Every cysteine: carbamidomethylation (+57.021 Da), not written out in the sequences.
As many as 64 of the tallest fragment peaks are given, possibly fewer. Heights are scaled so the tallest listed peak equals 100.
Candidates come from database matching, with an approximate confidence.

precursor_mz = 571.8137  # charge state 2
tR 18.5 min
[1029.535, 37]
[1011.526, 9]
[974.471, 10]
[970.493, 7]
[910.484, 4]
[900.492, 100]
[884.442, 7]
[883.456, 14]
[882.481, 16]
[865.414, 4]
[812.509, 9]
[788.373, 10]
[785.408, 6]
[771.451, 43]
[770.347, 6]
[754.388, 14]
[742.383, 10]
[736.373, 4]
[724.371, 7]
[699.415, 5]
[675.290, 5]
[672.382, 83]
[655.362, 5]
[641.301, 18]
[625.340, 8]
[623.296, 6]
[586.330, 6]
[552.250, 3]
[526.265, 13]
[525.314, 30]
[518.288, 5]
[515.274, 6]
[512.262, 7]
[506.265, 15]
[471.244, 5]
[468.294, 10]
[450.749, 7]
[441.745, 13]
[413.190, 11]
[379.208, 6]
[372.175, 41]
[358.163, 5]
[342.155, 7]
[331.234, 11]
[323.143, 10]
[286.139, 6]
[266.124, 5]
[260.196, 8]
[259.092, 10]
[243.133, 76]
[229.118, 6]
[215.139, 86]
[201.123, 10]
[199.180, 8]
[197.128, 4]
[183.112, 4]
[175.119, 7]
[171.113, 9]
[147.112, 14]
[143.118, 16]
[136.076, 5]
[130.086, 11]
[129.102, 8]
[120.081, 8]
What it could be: {"LQ[Deamidated]EVFGHAIK": "confident"}
Formula: C53H83N13O15
Calculated monoisotopic mass: 1141.6132 Da
Protein match: Arginine--tRNA ligase, cytoplasmic (RARS1, P54136)
Order taken from the database: none
Fragment assignments:
900.492,y8+
215.139,a2+
672.382,y6+
243.133,b2+
771.451,y7+
372.175,b3+
1029.535,y9+
525.314,y5+
882.481,y8-H2O+
506.265,y9-H2O++
147.112,y1+
441.745,y8-H2O++
413.190,int FGHA
331.234,y3+
130.086,y1-NH3+
259.092,int Q[Deamidated]E
201.123,int EV-CO
468.294,y4+
1011.526,y9-H2O+
129.102,y1-H2O+
260.196,y2+
120.081,imm. F
342.155,int FGH
450.749,y8++
229.118,int EV
515.274,y9++
379.208,int GHAI
266.124,int GHA
358.163,int Q[Deamidated]EV
655.362,y6-NH3+
471.244,b4+
865.414,b8-H2O+

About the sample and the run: Organism: Homo sapiens. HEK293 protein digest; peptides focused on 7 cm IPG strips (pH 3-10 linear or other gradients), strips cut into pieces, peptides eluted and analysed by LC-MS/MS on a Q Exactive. Experimental condition: run type: fraction series; strain: HEK293; material: cells; fraction: 16. The peptides come from proteins digested with trypsin. Fragmentation = HCD.